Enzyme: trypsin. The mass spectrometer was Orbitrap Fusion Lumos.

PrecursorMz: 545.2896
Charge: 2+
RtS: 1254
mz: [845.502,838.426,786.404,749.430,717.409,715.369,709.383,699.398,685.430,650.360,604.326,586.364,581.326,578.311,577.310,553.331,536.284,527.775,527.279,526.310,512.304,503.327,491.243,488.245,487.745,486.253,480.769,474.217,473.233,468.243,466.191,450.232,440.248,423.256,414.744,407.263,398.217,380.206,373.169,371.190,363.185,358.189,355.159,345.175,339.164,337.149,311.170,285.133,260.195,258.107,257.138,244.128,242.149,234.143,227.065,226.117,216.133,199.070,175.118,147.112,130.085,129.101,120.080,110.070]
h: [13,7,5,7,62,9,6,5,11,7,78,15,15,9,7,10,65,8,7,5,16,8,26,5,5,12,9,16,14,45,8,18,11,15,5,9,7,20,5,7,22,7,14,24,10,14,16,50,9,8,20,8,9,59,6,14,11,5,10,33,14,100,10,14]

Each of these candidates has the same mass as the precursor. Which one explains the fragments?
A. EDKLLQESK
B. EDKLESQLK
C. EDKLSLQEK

A
b and y ions that find a matching peak: 11 for A, 9 for B and 8 for C.

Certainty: 99%
Annotated peaks: y(1) (147.11), y(2) (234.14), y(3) (363.19), y(4) (491.24), y(5) (604.33), y(6) (717.41), y(7) (845.50), y(7) 2+ (423.26), y(8) 2+ (480.77), b(3) (373.17), b(4) (486.25), y(1)-H2O (129.10), y(1)-NH3 (130.09), y(2)-H2O (216.13), y(4)-H2O (473.23), y(4)-NH3 (474.22), y(6)-H2O (699.40), y(7)-NH3 2+ (414.74), b(2)-H2O (227.07), b(3)-H2O (355.16), b(4)-H2O (468.24), b(5)-H2O (581.33), b(6)-H2O (709.38), b(7)-H2O (838.43), a(3) (345.18), precursor-H2O 2+ (536.28), int(LQ) (242.15), int(DK) (244.13), int(QE) (258.11), int(LQE) (371.19)